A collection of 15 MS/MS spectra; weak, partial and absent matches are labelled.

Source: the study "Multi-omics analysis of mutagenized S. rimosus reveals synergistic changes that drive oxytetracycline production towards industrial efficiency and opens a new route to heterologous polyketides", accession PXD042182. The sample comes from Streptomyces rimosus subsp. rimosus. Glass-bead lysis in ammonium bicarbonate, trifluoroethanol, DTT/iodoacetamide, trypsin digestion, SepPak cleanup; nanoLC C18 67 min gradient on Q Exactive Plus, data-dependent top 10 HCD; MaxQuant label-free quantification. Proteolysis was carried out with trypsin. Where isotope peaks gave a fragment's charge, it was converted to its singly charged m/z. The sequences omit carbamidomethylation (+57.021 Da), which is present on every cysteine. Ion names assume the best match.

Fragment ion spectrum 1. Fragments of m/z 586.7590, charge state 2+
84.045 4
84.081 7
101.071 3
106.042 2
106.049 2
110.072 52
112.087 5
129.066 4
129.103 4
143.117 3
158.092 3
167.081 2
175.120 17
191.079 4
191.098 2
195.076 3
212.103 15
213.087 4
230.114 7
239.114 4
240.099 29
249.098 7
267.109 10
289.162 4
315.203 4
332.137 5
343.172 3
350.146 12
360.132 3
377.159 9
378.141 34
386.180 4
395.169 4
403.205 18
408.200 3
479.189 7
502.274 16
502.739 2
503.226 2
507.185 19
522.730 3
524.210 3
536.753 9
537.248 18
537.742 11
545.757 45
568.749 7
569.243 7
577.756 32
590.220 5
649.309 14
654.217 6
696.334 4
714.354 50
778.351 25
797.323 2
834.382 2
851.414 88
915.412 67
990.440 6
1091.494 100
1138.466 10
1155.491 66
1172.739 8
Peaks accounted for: y1 +R = 175.120; y2 +N = 289.162; y3 +N = 403.205; y4 +V = 502.274; y5 +M[Oxidation] = 649.309; y6 +E = 778.351; y7 +H = 915.412; y8++ +E = 522.730; b3 +QEH = 395.169; b4 +E = 524.210; y1-NH3 = 158.092; y3-NH3 = 386.180; y6-CH4SO = 714.354; y7-CH4SO = 851.414; b2-H2O = 240.099; b3-H2O = 377.159; b3-NH3 = 378.141; b4-NH3 = 507.185; b5-NH3 = 654.217; a1 = 101.071; a2 = 230.114; precursor-H2O++ = 577.756; imm(E-H2O) = 84.045; imm(H) = 110.072; imm(R-NH3) = 112.087
Candidate: QEHEM[Oxidation]VNNR, probability 99%
Molecular formula: C45H73N17O18S
Calculated monoisotopic mass: 1171.5040 Da
Precursor error: -0.5 ppm

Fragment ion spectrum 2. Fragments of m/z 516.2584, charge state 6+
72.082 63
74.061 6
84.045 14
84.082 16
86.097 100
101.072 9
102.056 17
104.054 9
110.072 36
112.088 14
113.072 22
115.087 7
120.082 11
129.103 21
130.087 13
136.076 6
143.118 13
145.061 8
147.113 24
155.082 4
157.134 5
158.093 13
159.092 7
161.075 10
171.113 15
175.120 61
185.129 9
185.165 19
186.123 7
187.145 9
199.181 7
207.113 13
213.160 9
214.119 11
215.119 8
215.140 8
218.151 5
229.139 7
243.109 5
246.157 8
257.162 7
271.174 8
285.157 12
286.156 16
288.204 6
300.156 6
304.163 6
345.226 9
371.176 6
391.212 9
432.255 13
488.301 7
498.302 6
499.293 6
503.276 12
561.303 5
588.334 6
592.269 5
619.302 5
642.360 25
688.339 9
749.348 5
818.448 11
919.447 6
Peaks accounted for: y1 +R = 175.120; y2 +A = 246.157; y3 +V = 345.226; y4 +S = 432.255; y5 +E = 561.303; y15+++ = 503.276; b2 +SG = 145.061; y1-NH3 = 158.093; internal VAE = 300.156; imm(V) = 72.082; imm(T) = 74.061; imm(E-H2O) = 84.045; imm(L/I) = 86.097; imm(E) = 102.056; imm(H) = 110.072; imm(R-NH3) = 112.088
Candidate: SGAETSHEGHEGHVGIVLVSHSGPVAESVAR, probability 60%

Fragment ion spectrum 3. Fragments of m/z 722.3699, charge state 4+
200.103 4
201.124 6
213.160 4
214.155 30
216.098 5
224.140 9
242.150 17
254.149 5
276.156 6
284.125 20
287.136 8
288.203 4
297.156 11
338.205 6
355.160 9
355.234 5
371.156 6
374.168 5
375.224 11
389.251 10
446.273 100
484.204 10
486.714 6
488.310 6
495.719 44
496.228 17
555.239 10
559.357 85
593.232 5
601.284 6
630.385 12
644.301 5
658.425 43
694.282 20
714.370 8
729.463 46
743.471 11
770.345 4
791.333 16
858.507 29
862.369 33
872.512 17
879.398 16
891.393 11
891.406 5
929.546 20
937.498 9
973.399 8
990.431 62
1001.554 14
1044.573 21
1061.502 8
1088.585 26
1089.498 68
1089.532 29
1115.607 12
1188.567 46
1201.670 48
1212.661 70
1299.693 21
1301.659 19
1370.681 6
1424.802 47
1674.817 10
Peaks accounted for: y2 +LR = 288.203; y3 +T = 389.251; y4 +G = 446.273; y5 +L = 559.357; y6 +V = 658.425; y7 +A = 729.463; y8 +E = 858.507; y9 +A = 929.546; y10 +D = 1044.573; y11 +A = 1115.607; y12 +P = 1212.661; y13 +S = 1299.693; b6 = 694.282; b7 +P = 791.333; b8 +A = 862.369; b9 +Q = 990.431; b9++ = 495.719; b10 +V = 1089.498; b11 +V = 1188.567; b12 +L = 1301.659; b16 = 1674.817; y22-NH3++ = 1088.585; b9-NH3 = 973.399; b9-H2O++ = 486.714; b13-H2O = 1370.681; a10 = 1061.502; internal AQ = 200.103; internal LS = 201.124; internal VL = 213.160; internal QS = 216.098; internal PAD = 284.125; internal SAQ = 287.136; internal PAQ = 297.156; internal PADA = 355.160; internal SPAD = 371.156; internal SAQS = 374.168; internal PADAE = 484.204; internal PADAEA = 555.239; internal PHNDE = 593.232
Candidate: TPHNDEPAQVVLSAQSPADAEAVLGTLR, probability 99%
Molecular formula: C123H200N36O44
Calculated monoisotopic mass: 2885.4519 Da
Precursor error: -0.5 ppm
Source protein: Uncharacterized protein (SRIMR7_36850, A0ABY3ZC72)

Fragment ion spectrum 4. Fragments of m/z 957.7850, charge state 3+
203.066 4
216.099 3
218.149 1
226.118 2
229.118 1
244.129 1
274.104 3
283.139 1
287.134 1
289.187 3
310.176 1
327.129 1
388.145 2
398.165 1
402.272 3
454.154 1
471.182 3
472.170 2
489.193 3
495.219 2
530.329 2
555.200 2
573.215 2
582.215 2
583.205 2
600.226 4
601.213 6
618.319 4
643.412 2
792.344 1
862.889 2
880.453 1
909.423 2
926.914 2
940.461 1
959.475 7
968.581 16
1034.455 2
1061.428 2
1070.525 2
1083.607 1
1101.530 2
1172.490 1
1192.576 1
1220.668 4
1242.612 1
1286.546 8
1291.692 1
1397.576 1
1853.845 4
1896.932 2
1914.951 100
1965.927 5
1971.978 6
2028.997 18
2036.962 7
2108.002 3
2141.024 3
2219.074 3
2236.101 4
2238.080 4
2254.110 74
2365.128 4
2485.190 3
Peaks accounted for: y2 +AK = 218.149; y3 +A = 289.187; y4 +L = 402.272; y5 +Q = 530.329; y6 +L = 643.412; y9 +PEV = 968.581; y10 +D = 1083.607; y11 +H = 1220.668; y12 +A = 1291.692; y16++ = 880.453; y18 +PD = 1971.978; y19 +G = 2028.997; y21 +PQ = 2254.110; y23++ +TE = 1242.612; b2 +SD = 203.066; b3 +A = 274.104; b4 +N = 388.145; b5 +T = 489.193; y20-NH3++ = 1070.525; y21-H2O = 2236.101; y22-H2O = 2365.128; b5-H2O = 471.182; b5-NH3 = 472.170; b6-H2O = 600.226; b6-NH3 = 601.213; internal NT = 216.099; internal PQ = 226.118; internal EV = 229.118; internal PQG = 283.139; internal ANT = 287.134; internal QGPD = 398.165; internal PQGPD = 495.219
Candidate: SDANTEPQGPDTTEHAHDPEVLQLAAK, probability 99%
Molecular formula: C120H187N35O47
Calculated monoisotopic mass: 2870.3319 Da
Precursor error: +0.5 ppm
Source protein: Ankyrin repeats (3 copies) (SRIMR7_16680, A0ABY3Z0K8)

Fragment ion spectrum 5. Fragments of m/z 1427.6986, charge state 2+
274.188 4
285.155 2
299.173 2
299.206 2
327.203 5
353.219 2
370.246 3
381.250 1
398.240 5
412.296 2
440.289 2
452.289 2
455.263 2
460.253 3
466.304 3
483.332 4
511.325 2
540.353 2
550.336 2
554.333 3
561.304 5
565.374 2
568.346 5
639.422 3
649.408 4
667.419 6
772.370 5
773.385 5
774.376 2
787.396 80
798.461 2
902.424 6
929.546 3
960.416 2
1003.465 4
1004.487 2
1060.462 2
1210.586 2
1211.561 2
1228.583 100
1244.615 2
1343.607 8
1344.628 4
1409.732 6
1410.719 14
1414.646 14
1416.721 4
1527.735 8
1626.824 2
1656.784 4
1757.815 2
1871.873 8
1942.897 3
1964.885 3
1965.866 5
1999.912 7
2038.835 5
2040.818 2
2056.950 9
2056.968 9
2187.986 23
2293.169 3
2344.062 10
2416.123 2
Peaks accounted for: y2 +VR = 274.188; y4 +GE = 460.253; y5 +T = 561.304; y7 +PE = 787.396; y8 +D = 902.424; y9 +T = 1003.465; y11 +PQ = 1228.583; y12 +D = 1343.607; y13 +A = 1414.646; y14 +I = 1527.735; y15 +E = 1656.784; y16 +T = 1757.815; y17 +N = 1871.873; y18 +A = 1942.897; y19 +G = 1999.912; y20 +G = 2056.950; y21 +M = 2187.986; y23 +GV = 2344.062; b4 = 327.203; b5 +L = 440.289; b6 +A = 511.325; b7 +G = 568.346; b8 +V = 667.419; b9 +M = 798.461; b18 = 1626.824; y11-H2O = 1210.586; y11-NH3 = 1211.561; b7-H2O = 550.336; b8-H2O = 649.408; a4 = 299.206; a5 = 412.296; a6 = 483.332; a7 = 540.353; a8 = 639.422; internal GLAG = 299.173
Candidate: GVIGLAGVMGGANTEIADPQTDPETGEVR, probability 99%
Molecular formula: C119H196N34O45S
Calculated monoisotopic mass: 2853.3815 Da
Precursor error: +0.4 ppm
Source protein: Phenylalanine--tRNA ligase beta subunit (pheT, A0ABY3ZAC5)

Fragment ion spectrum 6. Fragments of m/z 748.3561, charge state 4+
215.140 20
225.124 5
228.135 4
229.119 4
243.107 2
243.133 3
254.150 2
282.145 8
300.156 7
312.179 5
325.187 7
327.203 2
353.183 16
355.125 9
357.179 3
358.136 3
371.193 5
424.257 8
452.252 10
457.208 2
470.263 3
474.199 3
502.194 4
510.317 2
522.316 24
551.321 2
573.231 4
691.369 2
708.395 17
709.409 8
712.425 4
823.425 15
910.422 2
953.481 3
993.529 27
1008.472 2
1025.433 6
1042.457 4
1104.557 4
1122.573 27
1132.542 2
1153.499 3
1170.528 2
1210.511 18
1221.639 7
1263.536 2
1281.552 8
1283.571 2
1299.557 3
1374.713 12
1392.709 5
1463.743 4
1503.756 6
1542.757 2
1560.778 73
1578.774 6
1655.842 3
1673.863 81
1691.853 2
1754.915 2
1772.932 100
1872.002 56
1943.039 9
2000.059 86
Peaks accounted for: y2 +HR = 312.179; y4 +PI = 522.316; y5 +W = 708.395; y6 +D = 823.425; y8 +GL = 993.529; y9 +E = 1122.573; y10 +V = 1221.639; y12 +GN = 1392.709; y13 +A = 1463.743; y14 +D = 1578.774; y15 +L = 1691.853; b13 = 1299.557; b25++ = 1283.571; y5-NH3 = 691.369; y9-H2O = 1104.557; b4-H2O = 355.125; b5-H2O = 502.194; b6-H2O = 573.231; b10-H2O = 1025.433; b11-H2O = 1153.499; b12-H2O = 1210.511; b13-H2O = 1281.552; internal LD = 229.119; internal AGN = 243.107; internal ALD = 300.156; internal GALD = 357.179; internal DAGN = 358.136; internal ALDA = 371.193
Candidate: EGADFALHSDQGALDAGNVEGLDWPIHR, probability 90%
Molecular formula: C130H192N38O44
Calculated monoisotopic mass: 2989.3955 Da
Precursor error: -0.1 ppm
Source protein: Peptide chain release factor 1 (SRIMR7_36285, A0ABY3ZBE1)

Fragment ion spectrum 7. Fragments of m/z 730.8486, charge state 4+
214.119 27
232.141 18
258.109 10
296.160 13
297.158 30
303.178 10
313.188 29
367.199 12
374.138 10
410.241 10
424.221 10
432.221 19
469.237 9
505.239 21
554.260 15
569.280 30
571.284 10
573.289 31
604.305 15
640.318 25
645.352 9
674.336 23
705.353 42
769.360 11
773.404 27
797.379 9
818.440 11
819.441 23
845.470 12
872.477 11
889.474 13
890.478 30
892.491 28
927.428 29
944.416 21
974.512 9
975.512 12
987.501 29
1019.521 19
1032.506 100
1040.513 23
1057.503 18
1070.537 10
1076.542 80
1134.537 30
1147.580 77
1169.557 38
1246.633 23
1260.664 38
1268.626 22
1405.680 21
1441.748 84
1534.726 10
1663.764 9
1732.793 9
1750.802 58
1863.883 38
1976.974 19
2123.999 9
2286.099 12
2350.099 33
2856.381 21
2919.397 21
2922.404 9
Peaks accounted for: y2 +GR = 232.141; y3 +A = 303.178; y4 +E = 432.221; y5 +H = 569.280; y6 +A = 640.318; y7 +E = 769.360; y9 +GT = 927.428; y10 +L = 1040.513; y11 +E = 1169.557; y12 +V = 1268.626; y13 +H = 1405.680; y13+++ = 469.237; y14 +E = 1534.726; y15 +E = 1663.764; y16 +S = 1750.802; y17 +I = 1863.883; y18 +I = 1976.974; y19 +M[Oxidation] = 2123.999; y21 +PE = 2350.099; b5 = 571.284; b7 +PE = 797.379; b8 +M[Oxidation] = 944.416; b9 +I = 1057.503; y16-H2O = 1732.793; y21-CH4SO = 2286.099; b5-NH3 = 554.260; internal EAG = 258.109; internal PEM[Oxidation] = 374.138
Candidate: AKEQNPEM[Oxidation]IISEEHVELGTEAHEAGR, probability 99%
Molecular formula: C121H194N36O46S
Calculated monoisotopic mass: 2919.3669 Da
Precursor error: -0.5 ppm
Source protein: PRC-barrel domain protein (SRIMR7_11620, A0ABY3YY85)

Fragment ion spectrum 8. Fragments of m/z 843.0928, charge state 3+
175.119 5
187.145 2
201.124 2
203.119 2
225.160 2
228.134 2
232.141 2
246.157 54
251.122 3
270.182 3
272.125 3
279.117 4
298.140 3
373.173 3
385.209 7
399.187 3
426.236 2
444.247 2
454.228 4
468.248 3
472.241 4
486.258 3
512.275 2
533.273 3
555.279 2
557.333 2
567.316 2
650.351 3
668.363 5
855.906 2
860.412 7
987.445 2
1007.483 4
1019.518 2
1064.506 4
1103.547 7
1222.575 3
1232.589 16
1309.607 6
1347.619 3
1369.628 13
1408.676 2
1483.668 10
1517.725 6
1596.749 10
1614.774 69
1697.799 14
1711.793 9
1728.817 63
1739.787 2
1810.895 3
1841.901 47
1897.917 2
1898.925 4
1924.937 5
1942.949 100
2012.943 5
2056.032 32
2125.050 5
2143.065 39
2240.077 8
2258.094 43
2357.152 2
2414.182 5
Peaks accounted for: y1 +R = 175.119; y2 +A = 246.157; y5 +TAD = 533.273; y8 +PTE = 860.412; y10 +SR = 1103.547; y11 +E = 1232.589; y12 +D = 1347.619; y14 +GL = 1517.725; y15 +P = 1614.774; y16 +N = 1728.817; y17 +I = 1841.901; y18 +T = 1942.949; y19 +L = 2056.032; y20 +S = 2143.065; y21 +D = 2258.094; y22 +V = 2357.152; y23 +G = 2414.182; b3 +LGV = 270.182; b4 +D = 385.209; b5 +S = 472.241; y16-NH3 = 1711.793; y16-H2O++ = 855.906; y18-H2O = 1924.937; y19-H2O++ = 1019.518; y20-H2O = 2125.050; y21-H2O = 2240.077; b5-H2O = 454.228; b6-H2O = 567.316; b7-H2O = 668.363; a5 = 444.247; internal SL = 201.124; internal IN = 228.134; internal GVD = 272.125; internal TINP = 426.236
Candidate: LGVDSLTINPGLDESRPTETADAR, probability 99%
Molecular formula: C105H175N31O41
Calculated monoisotopic mass: 2526.2562 Da
Precursor error: +0.2 ppm
Source protein: D-glycero-alpha-D-manno-heptose 1-phosphate guanylyltransferase (hddC2, A0ABY3ZGF4)

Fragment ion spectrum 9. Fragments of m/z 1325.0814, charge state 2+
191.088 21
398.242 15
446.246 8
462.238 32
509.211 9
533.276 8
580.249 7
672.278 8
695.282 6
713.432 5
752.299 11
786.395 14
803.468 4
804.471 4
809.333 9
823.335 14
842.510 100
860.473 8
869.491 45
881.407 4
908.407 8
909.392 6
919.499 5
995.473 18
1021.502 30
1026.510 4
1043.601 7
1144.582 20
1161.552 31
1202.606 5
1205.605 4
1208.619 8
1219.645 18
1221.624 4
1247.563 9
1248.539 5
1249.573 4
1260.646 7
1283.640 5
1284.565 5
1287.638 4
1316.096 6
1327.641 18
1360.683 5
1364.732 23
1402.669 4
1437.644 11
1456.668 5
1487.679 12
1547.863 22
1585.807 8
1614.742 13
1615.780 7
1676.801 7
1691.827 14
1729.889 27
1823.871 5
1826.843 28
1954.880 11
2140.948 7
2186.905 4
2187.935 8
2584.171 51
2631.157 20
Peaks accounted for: y8 = 786.395; y15 = 1327.641; y16 +E = 1456.668; y18 +GT = 1614.742; y20 +PD = 1826.843; y22 +GA = 1954.880; y24 +AD = 2140.948; b6 = 509.211; b7 +A = 580.249; b8 +D = 695.282; b9 +G = 752.299; b10 +A = 823.335; precursor-H2O++ = 1316.096
Candidate: ADGGHAADGAPDGTEPATGSGAPGPAMTGR, probability 90%
Molecular formula: C106H165N35O43S
Calculated monoisotopic mass: 2648.1521 Da
Precursor error: -1.5 ppm
Source protein: DUF881 domain-containing protein (SRIMR7_35855, A0ABY3ZDS9)

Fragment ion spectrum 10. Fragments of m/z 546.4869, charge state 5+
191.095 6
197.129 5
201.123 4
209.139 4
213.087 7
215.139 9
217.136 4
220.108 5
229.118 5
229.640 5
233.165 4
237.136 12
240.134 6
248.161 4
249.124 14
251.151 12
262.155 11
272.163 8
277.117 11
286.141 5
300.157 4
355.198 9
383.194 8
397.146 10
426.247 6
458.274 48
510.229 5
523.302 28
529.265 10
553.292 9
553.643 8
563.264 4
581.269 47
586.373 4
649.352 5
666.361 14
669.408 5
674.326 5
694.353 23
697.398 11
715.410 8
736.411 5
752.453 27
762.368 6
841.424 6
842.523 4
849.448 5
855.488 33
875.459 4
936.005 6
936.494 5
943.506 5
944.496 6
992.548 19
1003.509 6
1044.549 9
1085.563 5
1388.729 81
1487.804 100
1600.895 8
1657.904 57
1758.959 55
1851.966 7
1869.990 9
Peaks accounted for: y4 = 458.274; y4++ = 229.640; y5 +K = 586.373; y6 +E = 715.410; y10 = 1085.563; y12 +FR = 1388.729; y13 +V = 1487.804; y14 +L = 1600.895; y15 +G = 1657.904; y16 +T = 1758.959; y17++ +E = 944.496; b4 = 397.146; b5 +L = 510.229; b6 +A = 581.269; b7 +L = 694.353; b8 +F = 841.424; y6-H2O = 697.398; y17-H2O = 1869.990; y17-NH3++ = 936.005; b6-H2O = 563.264; a7 = 666.361; internal DL-CO = 201.123; internal DL = 229.118; internal FE-CO = 249.124; internal TGL = 272.163; internal FE = 277.117; internal DLA = 300.157; internal EKP = 355.198
Candidate: GSHDLALFETGLVFRPTGDEKPSVR, probability 99%
Molecular formula: C121H190N34O38
Calculated monoisotopic mass: 2727.3980 Da
Precursor error: +0.0 ppm
Source protein: Phenylalanine--tRNA ligase beta subunit (pheT, A0ABY3ZAC5)

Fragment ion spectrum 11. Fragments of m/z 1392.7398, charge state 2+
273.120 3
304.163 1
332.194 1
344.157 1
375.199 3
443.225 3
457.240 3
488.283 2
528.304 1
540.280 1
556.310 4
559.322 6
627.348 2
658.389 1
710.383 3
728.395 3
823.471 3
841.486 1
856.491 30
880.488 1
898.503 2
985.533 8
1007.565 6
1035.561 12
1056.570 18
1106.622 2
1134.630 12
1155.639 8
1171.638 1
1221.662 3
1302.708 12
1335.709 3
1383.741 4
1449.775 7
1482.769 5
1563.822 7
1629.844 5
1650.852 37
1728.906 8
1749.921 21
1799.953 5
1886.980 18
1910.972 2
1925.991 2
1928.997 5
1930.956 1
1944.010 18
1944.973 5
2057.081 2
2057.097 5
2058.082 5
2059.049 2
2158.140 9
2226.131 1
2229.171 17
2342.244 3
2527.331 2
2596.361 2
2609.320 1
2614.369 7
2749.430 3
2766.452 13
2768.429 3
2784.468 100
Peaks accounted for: y2 +ER = 304.163; y3 +A = 375.199; y4 +L = 488.283; y5 +A = 559.322; y6 +V = 658.389; y8 +PT = 856.491; y9 +E = 985.533; y10 +A = 1056.570; y11 +V = 1155.639; y12 +F = 1302.708; y13 +F = 1449.775; y14 +N = 1563.822; y15 +S = 1650.852; y16 +V = 1749.921; y17 +H = 1886.980; y18 +G = 1944.010; y19 +L = 2057.081; y20 +T = 2158.140; y21 +A = 2229.171; y22 +I = 2342.244; y22++ = 1171.638; y24 +GQ = 2527.331; y25 +S = 2614.369; b5 = 443.225; b6 +I = 556.310; b7 +A = 627.348; b8 +T = 728.395; b9 +L = 841.486; b10 +G = 898.503; b11 +H = 1035.561; b12 +V = 1134.630; b13 +S = 1221.662; b14 +N = 1335.709; b15 +F = 1482.769; b16 +F = 1629.844; b17 +V = 1728.906; b18 +A = 1799.953; b19 +E = 1928.997; y18-H2O = 1925.991; y25-H2O = 2596.361; b8-H2O = 710.383; b9-H2O = 823.471; b10-H2O = 880.488; b19-H2O = 1910.972; a11 = 1007.565; precursor-H2O++ = 1383.741; precursor = 2784.468; internal SGQ = 273.120
Candidate: AVSGQIATLGHVSNFFVAEPTVALAER, probability 99%
Molecular formula: C125H198N34O38
Calculated monoisotopic mass: 2783.4606 Da
Precursor error: +1.6 ppm
Source protein: Acetylornithine aminotransferase (argD2, A0ABY3ZAG6)

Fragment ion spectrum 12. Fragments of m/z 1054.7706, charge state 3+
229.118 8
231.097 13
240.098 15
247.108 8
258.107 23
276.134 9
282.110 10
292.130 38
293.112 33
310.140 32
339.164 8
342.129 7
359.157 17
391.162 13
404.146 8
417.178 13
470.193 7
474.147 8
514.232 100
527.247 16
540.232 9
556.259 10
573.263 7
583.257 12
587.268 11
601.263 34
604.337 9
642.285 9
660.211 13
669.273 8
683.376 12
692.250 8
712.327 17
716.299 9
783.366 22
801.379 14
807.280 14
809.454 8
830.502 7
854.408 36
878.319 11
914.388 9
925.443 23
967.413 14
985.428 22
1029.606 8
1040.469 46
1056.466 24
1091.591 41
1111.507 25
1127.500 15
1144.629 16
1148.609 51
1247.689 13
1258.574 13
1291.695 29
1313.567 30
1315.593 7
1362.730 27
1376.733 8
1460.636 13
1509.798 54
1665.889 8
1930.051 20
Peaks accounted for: y2 +QY = 310.140; y4 +TE = 540.232; y5 +E = 669.273; b6 = 601.263; b9 +DPT = 914.388; b10 +A = 985.428; b11 +A = 1056.466; b12 +A = 1127.500; b14 +DA = 1313.567; b15 +F = 1460.636; y2-H2O = 292.130; y2-NH3 = 293.112; b3-H2O = 282.110; b6-H2O = 583.257; b10-H2O = 967.413; internal AAD = 258.107; internal AFG = 276.134; internal SPPG = 339.164; internal TEQ = 359.157; internal DAFG = 391.162; internal PGFD = 417.178; internal PPGFD = 514.232; internal PTAAAD = 527.247
Candidate: DSPPGFDPTAAADAFGADDDADAGFVETEQY, probability 90%
Molecular formula: C137H188N32O55
Calculated monoisotopic mass: 3161.2898 Da
Precursor error: +0.1 ppm
Source protein: DNA-directed RNA polymerase subunit alpha (rpoA, A0ABY3Z5Y0)

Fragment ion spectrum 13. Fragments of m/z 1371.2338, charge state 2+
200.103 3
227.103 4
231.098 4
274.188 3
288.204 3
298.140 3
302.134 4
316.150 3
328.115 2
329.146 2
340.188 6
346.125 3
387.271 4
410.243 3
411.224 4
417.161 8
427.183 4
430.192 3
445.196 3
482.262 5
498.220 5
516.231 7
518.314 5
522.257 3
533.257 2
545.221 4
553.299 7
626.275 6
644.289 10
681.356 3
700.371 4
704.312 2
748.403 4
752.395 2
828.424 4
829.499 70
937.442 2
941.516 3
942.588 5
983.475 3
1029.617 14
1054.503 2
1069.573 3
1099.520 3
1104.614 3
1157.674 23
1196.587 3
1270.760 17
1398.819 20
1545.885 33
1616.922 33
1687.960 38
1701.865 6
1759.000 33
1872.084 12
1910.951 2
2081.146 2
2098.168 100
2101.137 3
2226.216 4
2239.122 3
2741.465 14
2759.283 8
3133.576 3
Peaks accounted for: y2 +VR = 274.188; y3 +I = 387.271; y4 +M = 518.314; y7 +PTL = 829.499; y8 +I = 942.588; y9 +S = 1029.617; y10 +Q = 1157.674; y11 +I = 1270.760; y12 +Q = 1398.819; y13 +F = 1545.885; y14 +A = 1616.922; y15 +A = 1687.960; y16 +A = 1759.000; y17 +L = 1872.084; y19 +PE = 2098.168; y20 +Q = 2226.216; b3 +VDT = 316.150; b4 +E = 445.196; b5 +A = 516.231; b6 +Q = 644.289; b9 +PEL = 983.475; b10 +A = 1054.503; b12 +AA = 1196.587; y19-NH3 = 2081.146; y20-H2O++ = 1104.614; b3-H2O = 298.140; b4-H2O = 427.183; b5-H2O = 498.220; b6-H2O = 626.275; precursor = 2741.465; internal AQ = 200.103; internal PE = 227.103; internal TE = 231.098; internal TEA = 302.134; internal DTE-H2O = 328.115; internal EAQ = 329.146; internal PEL = 340.188; internal DTE = 346.125; internal PELA = 411.224; internal DTEA = 417.161; internal TEAQ = 430.192; internal PELAA = 482.262; internal PELAAA = 553.299
Candidate: VDTEAQPELAAAFQIQSIPTLMIVR, probability 99%
Molecular formula: C122H201N31O38S
Calculated monoisotopic mass: 2740.4470 Da
Precursor error: +2.2 ppm
Source protein: Thioredoxin (trxC, A0ABY3ZC13)

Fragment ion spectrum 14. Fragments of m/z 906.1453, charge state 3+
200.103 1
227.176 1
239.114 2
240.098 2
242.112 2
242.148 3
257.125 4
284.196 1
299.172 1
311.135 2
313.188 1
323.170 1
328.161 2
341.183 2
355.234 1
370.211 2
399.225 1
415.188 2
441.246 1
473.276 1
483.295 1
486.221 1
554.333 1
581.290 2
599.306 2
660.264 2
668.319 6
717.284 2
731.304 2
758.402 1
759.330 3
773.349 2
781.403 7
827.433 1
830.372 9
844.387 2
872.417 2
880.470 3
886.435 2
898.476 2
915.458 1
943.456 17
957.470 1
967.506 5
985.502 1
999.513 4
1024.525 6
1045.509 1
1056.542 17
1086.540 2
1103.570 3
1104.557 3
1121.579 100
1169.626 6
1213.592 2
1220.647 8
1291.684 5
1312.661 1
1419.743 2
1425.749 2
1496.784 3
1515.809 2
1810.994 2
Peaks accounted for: y4 = 581.290; y5 +S = 668.319; y6 +L = 781.403; y7 +V = 880.470; y8 +S = 967.506; y9 +G = 1024.525; y10 +P = 1121.579; y11 +V = 1220.647; y12 +A = 1291.684; y13 +Q = 1419.743; b3 +IAV = 284.196; b4 +D = 399.225; b6 +EA = 599.306; b7 +C = 759.330; b8 +A = 830.372; b9 +I = 943.456; b10 +L = 1056.542; b11 +L = 1169.626; b13 +QQ = 1425.749; b14 +A = 1496.784; y10-H2O = 1103.570; y10-NH3 = 1104.557; a9 = 915.458; internal QA = 200.103; internal IL = 227.176; internal PGS = 242.112; internal LQ = 242.148; internal QQ = 257.125; internal QAV = 299.172; internal QQA = 328.161; internal VPGS = 341.183; internal LLQ = 355.234; internal LQQ = 370.211; internal LQQA = 441.246; internal LLQQ = 483.295
Candidate: IAVDEACAILLQQAVPGSVLSCVFR, probability 99%
Molecular formula: C119H198N32O36S2
Calculated monoisotopic mass: 2715.4088 Da
Precursor error: +1.9 ppm
Source protein: Serine-protein kinase RsbW (rsbW1, A0ABY3YYJ6)

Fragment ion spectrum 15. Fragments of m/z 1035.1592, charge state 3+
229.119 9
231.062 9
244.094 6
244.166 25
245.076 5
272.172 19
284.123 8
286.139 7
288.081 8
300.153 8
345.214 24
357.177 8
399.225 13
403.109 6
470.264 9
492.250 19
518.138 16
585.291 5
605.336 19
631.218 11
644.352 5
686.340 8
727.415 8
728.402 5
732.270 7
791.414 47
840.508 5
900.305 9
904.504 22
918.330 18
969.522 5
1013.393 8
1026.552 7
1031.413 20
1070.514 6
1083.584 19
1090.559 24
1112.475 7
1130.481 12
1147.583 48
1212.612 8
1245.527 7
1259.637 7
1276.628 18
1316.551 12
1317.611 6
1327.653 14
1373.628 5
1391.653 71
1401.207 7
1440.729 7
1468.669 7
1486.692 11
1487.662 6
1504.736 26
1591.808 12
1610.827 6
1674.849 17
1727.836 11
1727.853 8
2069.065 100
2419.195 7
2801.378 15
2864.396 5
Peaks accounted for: y2 +PK = 244.166; y3 +T = 345.214; y4 +M[Oxidation] = 492.250; y5 +L = 605.336; y6 +W = 791.414; y7 +I = 904.504; y9 +GE = 1090.559; y10 +G = 1147.583; y11 +E = 1276.628; y12 +D = 1391.653; y13 +I = 1504.736; y15 +GL = 1674.849; b2 +DD = 231.062; b4 +DG = 403.109; b5 +D = 518.138; b6 +L = 631.218; b7 +T = 732.270; b9 +DA = 918.330; b10 +L = 1031.413; b11 +V = 1130.481; b13 +DA = 1316.551; y6-CH4SO = 727.415; y10-CH4SO = 1083.584; y12-CH4SO = 1327.653; b11-H2O = 1112.475; internal DL = 229.119; internal EGG = 244.094; internal DE = 245.076; internal GDL = 286.139; internal DDG = 288.081; internal DAIG = 357.177; internal DALV = 399.225
Candidate: DDDGDLTDALVDAIGLIDEGGEIWLM[Oxidation]TPK, probability 99%
Molecular formula: C134H211N31O51S
Calculated monoisotopic mass: 3102.4591 Da
Precursor error: -1.1 ppm
Source protein: DUF3052 domain-containing protein (SRIMR7_28270, A0ABY3Z6W5)